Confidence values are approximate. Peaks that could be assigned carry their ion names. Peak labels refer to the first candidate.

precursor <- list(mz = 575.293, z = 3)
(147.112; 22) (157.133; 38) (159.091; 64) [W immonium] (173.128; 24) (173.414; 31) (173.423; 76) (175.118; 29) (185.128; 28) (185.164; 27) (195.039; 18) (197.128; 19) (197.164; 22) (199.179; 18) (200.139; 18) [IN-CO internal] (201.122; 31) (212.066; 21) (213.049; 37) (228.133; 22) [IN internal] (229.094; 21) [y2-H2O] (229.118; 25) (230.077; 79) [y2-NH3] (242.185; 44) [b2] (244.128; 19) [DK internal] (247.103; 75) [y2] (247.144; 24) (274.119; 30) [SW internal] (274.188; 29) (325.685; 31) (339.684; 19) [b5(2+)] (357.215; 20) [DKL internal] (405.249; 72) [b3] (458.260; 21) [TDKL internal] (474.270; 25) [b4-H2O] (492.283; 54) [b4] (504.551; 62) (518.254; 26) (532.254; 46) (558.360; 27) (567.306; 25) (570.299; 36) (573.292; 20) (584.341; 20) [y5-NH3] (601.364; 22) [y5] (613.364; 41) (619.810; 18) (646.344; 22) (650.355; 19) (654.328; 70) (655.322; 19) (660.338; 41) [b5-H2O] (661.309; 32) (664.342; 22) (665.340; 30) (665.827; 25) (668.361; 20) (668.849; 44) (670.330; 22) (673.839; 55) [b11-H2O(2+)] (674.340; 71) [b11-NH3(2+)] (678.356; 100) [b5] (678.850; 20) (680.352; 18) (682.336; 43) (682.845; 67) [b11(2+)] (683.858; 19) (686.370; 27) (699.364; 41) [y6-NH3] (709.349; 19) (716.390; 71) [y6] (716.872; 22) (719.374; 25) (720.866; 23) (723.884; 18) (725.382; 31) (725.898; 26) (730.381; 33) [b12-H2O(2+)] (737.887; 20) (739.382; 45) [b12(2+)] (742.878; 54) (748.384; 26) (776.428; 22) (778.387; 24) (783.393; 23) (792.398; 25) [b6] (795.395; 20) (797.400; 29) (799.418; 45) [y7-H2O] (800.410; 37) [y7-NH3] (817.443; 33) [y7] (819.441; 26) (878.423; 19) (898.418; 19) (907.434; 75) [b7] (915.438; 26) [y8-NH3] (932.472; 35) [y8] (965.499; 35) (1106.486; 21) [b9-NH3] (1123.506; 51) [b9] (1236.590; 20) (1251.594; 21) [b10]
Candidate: KLYSWNDTDKLINN
Certainty: 99%
Mods: none | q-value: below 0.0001 | Observed mass: 1722.857 Da | Order not fixed by the main ion series: K1-L2

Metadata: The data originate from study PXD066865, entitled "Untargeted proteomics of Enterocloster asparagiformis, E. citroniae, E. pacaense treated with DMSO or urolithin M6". Sample details: material: cell lysate; treatment: vehicle (DMSO); time: 4 h. Digest: trypsin. The instrument was Orbitrap Fusion.